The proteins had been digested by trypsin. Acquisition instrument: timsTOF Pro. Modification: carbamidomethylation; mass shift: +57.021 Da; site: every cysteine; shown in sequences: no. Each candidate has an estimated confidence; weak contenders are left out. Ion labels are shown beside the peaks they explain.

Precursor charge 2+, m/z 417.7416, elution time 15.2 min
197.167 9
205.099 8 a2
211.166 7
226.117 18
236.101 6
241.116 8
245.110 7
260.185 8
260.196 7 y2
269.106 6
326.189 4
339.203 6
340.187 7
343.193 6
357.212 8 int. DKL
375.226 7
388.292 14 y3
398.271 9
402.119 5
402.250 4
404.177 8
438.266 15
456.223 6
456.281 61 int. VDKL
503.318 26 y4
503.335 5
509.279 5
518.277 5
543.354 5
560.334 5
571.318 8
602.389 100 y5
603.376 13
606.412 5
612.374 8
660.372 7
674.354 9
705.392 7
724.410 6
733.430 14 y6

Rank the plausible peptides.
TMVDKLK
Reliability: 98%